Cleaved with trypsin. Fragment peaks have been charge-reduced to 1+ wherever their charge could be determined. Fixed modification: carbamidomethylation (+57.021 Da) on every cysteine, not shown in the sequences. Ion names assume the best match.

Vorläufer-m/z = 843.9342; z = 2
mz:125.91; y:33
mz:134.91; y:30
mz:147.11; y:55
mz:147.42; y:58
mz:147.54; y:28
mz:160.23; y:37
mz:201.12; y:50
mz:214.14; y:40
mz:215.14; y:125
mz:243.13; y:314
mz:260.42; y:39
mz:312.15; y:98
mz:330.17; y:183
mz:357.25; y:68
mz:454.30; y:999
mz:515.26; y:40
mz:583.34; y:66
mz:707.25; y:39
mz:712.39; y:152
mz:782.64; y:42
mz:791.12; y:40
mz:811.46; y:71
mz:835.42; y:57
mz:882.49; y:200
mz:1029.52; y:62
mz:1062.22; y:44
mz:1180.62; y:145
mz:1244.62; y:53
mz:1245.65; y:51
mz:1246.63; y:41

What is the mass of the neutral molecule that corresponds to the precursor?
Using (m/z − 1.00728) × 2, the mass is 1685.854 Da.

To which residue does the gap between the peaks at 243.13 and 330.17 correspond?
Measured gap 87.04 versus residue mass 87.03: a match to serine (S).

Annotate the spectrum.
147.11: y1 +K; 357.25: y3 +PI; 454.30: y4 +P; 583.34: y5 +E; 712.39: y6 +E; 811.46: y7 +V; 882.49: y8 +A; 1029.52: y9 +M[+15.9949]; 515.26: y9^2; 1244.62: y11 +SQ; 243.13: b2 +IE; 330.17: b3 +S; 1180.62: y11-64; 312.15: b3-18; 215.14: a2; 835.42: precursor-17^2; 201.12: internal-SL

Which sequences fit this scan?
IESLSQM[+15.9949]AVEEPPIK
Chance of being right: 99%

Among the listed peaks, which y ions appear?
y1, y3, y4, y5, y6, y7, y8, y9 and y11.

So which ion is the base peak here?
Ion y4 is the peak at m/z 454.30: the last 4 residues (PPIK), charge 1+.

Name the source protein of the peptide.
Protein lava lamp-like (LOC113508037, A0A7E5X0V2, Trichoplusia ni), residues 333 to 347.

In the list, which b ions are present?
b2 and b3.